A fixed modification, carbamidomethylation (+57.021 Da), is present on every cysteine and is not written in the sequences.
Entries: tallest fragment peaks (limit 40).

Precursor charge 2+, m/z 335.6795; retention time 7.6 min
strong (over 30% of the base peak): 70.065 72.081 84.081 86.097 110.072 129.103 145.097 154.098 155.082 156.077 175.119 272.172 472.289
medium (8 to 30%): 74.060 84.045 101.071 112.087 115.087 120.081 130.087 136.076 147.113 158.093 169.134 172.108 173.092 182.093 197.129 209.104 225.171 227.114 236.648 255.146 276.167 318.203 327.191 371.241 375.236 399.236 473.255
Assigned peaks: no assignments
Peptide: unassigned
Measured neutral mass: 669.344 Da

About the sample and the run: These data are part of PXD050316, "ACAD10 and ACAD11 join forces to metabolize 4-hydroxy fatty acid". Derived from Homo sapiens. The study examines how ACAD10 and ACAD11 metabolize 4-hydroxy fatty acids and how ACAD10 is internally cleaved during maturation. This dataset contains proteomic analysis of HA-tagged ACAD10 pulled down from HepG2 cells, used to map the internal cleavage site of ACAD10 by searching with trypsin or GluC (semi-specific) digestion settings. Sample details: material: cell lysate affinity pull-down; extract: anti-HA pull-down. Digestion: trypsin. Mass spectrometer: Orbitrap Fusion Lumos. Fragmentation method: HCD.